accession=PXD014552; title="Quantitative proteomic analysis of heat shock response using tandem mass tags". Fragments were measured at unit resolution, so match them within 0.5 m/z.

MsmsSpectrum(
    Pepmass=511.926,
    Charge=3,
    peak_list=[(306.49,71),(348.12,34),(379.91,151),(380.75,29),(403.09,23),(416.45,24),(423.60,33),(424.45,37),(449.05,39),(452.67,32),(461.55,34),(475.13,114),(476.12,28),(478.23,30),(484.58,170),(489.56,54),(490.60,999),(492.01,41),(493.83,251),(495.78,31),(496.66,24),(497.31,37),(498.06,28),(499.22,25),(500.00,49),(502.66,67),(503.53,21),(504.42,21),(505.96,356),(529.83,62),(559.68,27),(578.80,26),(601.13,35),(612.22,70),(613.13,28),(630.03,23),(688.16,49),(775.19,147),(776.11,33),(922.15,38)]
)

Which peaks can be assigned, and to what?
306.49 = b4(2+) | 379.91 = b5(2+) | 423.60 = b6(2+) | 461.55 = y8(2+) | 475.13 = b3 | 476.12 = b3+i | 505.96 = precursor-H2O(3+) | 559.68 = b9(2+) | 601.13 = y5 | 612.22 = b4 | 613.13 = b4+i | 688.16 = y6 | 775.19 = y7 | 776.11 = y7+i

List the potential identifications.
- (tmt)-SSAHM(ox)SSNAIQR (almost certain, 98%)

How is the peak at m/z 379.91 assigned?
That peak, m/z 379.91, is b5(2+): the first 5 residues (SSAHM), charge 2+.

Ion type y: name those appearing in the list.
y5, y6, y7 and y8.